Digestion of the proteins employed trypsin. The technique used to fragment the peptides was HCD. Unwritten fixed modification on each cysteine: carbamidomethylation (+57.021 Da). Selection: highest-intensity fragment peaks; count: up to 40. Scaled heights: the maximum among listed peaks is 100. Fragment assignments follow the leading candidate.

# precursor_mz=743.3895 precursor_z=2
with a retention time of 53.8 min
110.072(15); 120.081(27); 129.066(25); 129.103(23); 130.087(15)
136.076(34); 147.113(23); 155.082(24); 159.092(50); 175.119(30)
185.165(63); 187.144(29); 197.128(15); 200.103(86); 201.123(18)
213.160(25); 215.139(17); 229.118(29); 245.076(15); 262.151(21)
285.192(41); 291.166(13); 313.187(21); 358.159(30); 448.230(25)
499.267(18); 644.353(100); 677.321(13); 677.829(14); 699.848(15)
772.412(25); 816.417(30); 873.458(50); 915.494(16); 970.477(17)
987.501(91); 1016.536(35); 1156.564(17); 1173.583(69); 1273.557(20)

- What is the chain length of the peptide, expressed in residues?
  The peptide has 13 residues.

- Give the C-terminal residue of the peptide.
  Arginine, i.e. R.

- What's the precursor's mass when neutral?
  Result 1484.764 Da; calc: (m/z − 1.00728) × 2.

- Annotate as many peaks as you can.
  b2 129.066
immonium W 159.092
y1 175.119
internal PV 197.128
b3 200.103
y2 262.151
a4 285.192
b4 313.187
y3 448.230
b5 499.267
y5 644.353
y6 772.412
y7 873.458
y8-NH3 970.477
y8 987.501
y9-NH3 1156.564
y9 1173.583

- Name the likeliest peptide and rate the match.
  AGALWNTQPVWSR
P(correct): 90%

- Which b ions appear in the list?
  b2, b3, b4 and b5.

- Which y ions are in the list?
  y1, y2, y3, y5, y6, y7, y8 and y9.

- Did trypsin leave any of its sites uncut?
  There are none.